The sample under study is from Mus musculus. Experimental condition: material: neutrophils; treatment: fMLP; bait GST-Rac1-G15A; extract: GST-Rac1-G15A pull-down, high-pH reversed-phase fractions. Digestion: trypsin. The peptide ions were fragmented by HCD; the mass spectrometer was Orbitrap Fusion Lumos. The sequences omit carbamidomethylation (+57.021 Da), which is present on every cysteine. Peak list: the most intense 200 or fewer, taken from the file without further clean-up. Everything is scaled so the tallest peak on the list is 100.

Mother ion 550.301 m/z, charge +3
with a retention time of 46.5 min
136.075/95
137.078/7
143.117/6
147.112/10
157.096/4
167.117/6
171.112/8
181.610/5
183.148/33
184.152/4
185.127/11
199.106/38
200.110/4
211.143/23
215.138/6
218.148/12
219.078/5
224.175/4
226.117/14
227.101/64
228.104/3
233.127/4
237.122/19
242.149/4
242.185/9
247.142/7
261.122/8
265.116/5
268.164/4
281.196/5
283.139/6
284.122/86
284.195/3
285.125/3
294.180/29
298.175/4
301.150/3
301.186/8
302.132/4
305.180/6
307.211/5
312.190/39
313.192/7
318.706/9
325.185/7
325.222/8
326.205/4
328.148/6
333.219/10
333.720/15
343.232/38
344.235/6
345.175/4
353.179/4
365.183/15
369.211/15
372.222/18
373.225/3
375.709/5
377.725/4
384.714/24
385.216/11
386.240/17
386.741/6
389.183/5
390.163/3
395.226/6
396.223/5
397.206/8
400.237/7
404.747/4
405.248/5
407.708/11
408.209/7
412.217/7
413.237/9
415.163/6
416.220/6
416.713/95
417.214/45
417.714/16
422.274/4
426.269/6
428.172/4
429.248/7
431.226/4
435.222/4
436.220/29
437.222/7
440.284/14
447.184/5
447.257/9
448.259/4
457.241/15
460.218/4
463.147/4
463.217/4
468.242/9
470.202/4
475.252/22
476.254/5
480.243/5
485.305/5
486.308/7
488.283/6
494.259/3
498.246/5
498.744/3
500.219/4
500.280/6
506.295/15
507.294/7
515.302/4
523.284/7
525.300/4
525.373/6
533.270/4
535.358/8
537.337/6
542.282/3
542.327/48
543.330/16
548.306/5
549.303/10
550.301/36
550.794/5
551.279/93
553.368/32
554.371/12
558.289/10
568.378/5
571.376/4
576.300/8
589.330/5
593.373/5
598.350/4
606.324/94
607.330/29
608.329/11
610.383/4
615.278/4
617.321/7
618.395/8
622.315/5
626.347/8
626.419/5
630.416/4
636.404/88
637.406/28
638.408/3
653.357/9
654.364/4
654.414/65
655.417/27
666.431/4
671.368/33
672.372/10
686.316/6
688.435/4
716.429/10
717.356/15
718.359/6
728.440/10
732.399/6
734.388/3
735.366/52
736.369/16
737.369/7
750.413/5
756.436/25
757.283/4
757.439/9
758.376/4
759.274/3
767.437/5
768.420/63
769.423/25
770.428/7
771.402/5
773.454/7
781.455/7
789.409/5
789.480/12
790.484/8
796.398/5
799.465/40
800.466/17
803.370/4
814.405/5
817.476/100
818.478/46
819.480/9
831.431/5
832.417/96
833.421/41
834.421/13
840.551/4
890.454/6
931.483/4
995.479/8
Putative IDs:
1) KLTPITYPQ[+0.9840]GLAM[+15.9949]AK (prob. 0.99)
Molecular formula: C75H125N17O22S | Calculated monoisotopic mass: 1647.8906 Da | Protein match: Ras-related C3 botulinum toxin substrate 1 (Rac1, P63001) | Location: 133-147 | Species: Mus musculus | Neutral mass: 1647.881 Da | Order not fixed by the main ion series: K1-L2, G10-L11
Assigned peaks:
136.075  imm. Y
137.078  imm. Y isotope
143.117  internal GL-CO
147.112  y1+
171.112  internal GL
183.148  internal PI-CO
184.152  internal PI-CO isotope
185.127  internal LA
199.106  internal TP
200.110  internal TP isotope
211.143  internal PI
215.138  internal LT
218.148  y2+
219.078  internal AM[+15.9949]
224.175  b2-H2O+
227.101  internal PQ[+0.9840]
228.104  internal PQ[+0.9840] isotope
233.127  internal YP-CO
237.122  internal TY-CO
242.149  internal GLA
242.185  b2+
261.122  internal YP
265.116  internal TY
284.122  internal PQ[+0.9840]G
285.125  internal PQ[+0.9840]G isotope
294.180  internal LTP-H2O
301.186  y3-CH4SO+
312.190  internal LTP
313.192  internal LTP isotope
318.706  b6-H2O++
325.222  b3-H2O+
326.205  b3-NH3+
343.232  b3+
344.235  b3+ isotope
365.183  y3+
372.222  y4-CH4SO+
373.225  y4-CH4SO+ isotope
384.714  y8-CH4SO++
385.216  y8-CH4SO++ isotope
389.183  internal GLAM[+15.9949]
390.163  internal YPQ[+0.9840]
397.206  internal PQ[+0.9840]GL
400.237  b7-H2O++
413.237  internal TPIT
416.713  y8++
417.214  y8++ isotope
417.714  y8++ 2nd isotope
422.274  b4-H2O+
436.220  y4+
437.222  y4+ isotope
440.284  b4+
447.184  internal YPQ[+0.9840]G
468.242  internal PQ[+0.9840]GLA
475.252  internal PITY
476.254  internal PITY isotope
485.305  y5-CH4SO+
498.246  y9++
498.744  y9++ isotope
525.373  a5+
535.358  b5-H2O+
542.282  b10-NH3++
542.327  y6-CH4SO+
543.330  y6-CH4SO+ isotope
550.301  precursor+++
553.368  b5+
554.371  b5+ isotope
606.324  y6+
607.330  y6+ isotope
608.329  y6+ 2nd isotope
615.278  internal PQ[+0.9840]GLAM[+15.9949]
626.419  a6+
636.404  b6-H2O+
637.406  b6-H2O+ isotope
638.408  b6-H2O+ 2nd isotope
654.414  b6+
655.417  b6+ isotope
671.368  y7-CH4SO+
672.372  y7-CH4SO+ isotope
735.366  y7+
736.369  y7+ isotope
737.369  y7+ 2nd isotope
768.420  y8-CH4SO+
769.423  y8-CH4SO+ isotope
770.428  y8-CH4SO+ 2nd isotope
789.480  a7+
790.484  a7+ isotope
799.465  b7-H2O+
800.466  b7-H2O+ isotope
817.476  b7+
818.478  b7+ isotope
819.480  b7+ 2nd isotope
832.417  y8+
833.421  y8+ isotope
834.421  y8+ 2nd isotope
931.483  y9-CH4SO+
995.479  y9+